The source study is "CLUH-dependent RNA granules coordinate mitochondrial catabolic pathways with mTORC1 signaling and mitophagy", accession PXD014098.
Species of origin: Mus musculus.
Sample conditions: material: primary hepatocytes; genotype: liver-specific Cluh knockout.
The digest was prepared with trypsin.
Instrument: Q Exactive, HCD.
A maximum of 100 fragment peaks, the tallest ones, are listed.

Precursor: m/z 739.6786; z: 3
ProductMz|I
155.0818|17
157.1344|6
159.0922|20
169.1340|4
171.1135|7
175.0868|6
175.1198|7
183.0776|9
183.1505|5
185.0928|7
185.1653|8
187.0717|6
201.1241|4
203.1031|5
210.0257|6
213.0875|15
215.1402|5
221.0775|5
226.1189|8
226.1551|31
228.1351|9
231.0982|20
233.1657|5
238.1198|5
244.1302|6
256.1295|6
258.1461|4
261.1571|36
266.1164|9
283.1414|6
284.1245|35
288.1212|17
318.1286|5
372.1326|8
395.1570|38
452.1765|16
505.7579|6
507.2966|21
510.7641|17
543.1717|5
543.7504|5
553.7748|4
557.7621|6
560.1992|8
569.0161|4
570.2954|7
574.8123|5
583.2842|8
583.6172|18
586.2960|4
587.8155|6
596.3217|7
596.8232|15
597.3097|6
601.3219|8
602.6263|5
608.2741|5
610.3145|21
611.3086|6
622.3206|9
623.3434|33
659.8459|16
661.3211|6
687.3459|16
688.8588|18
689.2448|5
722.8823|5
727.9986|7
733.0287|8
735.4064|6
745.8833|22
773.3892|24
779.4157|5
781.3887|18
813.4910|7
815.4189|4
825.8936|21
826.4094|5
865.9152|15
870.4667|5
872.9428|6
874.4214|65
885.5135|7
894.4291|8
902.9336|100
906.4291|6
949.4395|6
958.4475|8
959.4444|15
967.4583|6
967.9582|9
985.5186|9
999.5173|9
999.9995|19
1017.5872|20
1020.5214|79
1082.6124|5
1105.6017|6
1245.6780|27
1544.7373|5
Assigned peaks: 902.9336 is y16++, 1020.5214 is y9+, 874.4214 is y15++, 395.1570 is b4-H2O+, 261.1571 is y2+, 284.1245 is b3+, 623.3434 is y11++, 226.1551 is PK internal, 1245.6780 is y11+, 745.8833 is y13++, 507.2966 is y4+, 825.8936 is y14++, 231.0982 is TE internal, 688.8588 is y12++, 510.7641 is y9++, 155.0818 is a2+, 288.1212 is TEG internal, 452.1765 is b5-H2O+, 865.9152 is y15-NH3++, 213.0875 is TE-H2O internal, 183.0776 is b2+, 967.9582 is y17++ isotope, 266.1164 is b3-H2O+, 622.3206 is y5+, 372.1326 is PC[Carbamidomethyl]N internal, 894.4291 is y16-NH3++, 958.4475 is y17-H2O++, 967.4583 is y17++, 735.4064 is y6+, 256.1295 is a3+, 244.1302 is y2-NH3+, 187.0717 is EG internal, 574.8123 is y10++, 203.1031 is TE-CO internal
Match: [Gln->pyro-Glu]-QATEGPC[Carbamidomethyl]NMPKPGMLDFVNK [0.99]
Modified residues: cyclisation to pyroglutamate on the N-terminus and carbamidomethylation on C7
Monoisotopic mass: 2216.0064 Da
Error: +3.4 ppm
Cleavages seen: 14 of 19
Source protein: Enoyl-CoA delta isomerase 2 (Eci2, Q9WUR2)
Protein positions: 69-88
Measured neutral mass: 2216.014 Da